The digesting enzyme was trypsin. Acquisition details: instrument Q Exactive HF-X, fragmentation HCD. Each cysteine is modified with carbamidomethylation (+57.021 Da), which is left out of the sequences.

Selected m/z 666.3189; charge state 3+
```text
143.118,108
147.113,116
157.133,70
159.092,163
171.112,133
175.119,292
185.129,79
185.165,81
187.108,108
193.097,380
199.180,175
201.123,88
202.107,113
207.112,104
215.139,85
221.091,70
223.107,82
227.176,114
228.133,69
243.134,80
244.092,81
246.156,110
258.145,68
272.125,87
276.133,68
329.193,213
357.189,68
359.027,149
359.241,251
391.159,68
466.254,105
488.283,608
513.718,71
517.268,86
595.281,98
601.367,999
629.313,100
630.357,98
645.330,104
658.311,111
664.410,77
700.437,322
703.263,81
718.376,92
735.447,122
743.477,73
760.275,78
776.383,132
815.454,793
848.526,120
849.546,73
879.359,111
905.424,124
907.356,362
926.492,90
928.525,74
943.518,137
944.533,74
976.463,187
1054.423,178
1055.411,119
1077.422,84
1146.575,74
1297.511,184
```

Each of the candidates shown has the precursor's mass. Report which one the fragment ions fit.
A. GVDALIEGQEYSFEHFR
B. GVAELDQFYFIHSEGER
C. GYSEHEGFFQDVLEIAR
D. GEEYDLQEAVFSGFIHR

Final answer: C, GYSEHEGFFQDVLEIAR.

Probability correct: 99%
Identified fragments: 175.119 = y1, 246.156 = y2, 359.241 = y3, 488.283 = y4, 601.367 = y5, 700.437 = y6, 815.454 = y7, 943.518 = y8, 221.091 = b2, 703.263 = b6, 907.356 = b8, 1054.423 = b9, 1297.511 = b11, 926.492 = y8-NH3, 193.097 = a2, 879.359 = a8, 157.133 = internal IA-CO, 185.129 = internal IA, 215.139 = internal LE-CO, 243.134 = internal LE, 244.092 = internal QD, 276.133 = internal FQ, 391.159 = internal FQD